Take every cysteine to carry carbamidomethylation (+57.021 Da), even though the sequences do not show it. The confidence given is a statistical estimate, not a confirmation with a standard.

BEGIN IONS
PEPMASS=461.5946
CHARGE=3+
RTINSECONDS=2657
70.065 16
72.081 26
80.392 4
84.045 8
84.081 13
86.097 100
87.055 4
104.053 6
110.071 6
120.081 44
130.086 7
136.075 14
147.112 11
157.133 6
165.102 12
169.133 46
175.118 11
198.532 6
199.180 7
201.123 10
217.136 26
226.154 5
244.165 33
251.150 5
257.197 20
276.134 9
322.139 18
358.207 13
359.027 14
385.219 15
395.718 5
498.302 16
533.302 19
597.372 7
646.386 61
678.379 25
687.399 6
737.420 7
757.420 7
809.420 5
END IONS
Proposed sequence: RLDLVNSINPGGK
Estimated confidence: 90%
Modified residues: none | Precursor error: -4.2 ppm | Cleavages seen: 5 of 12 | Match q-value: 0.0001
Fragment matches:
86.097,immonium L/I
72.081,immonium V
498.302,b4
70.065,immonium P
385.219,b3
84.081,immonium K-NH3
358.207,y4
147.112,y1
597.372,b5
130.086,y1-NH3
87.055,immonium N

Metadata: The sample derives from Schistosoma mansoni. Sample conditions: material: esophageal fragment of adult worm; time: adult, 45 days after mouse infection. The peptides result from digestion with trypsin. The instrument used was Q Exactive HF.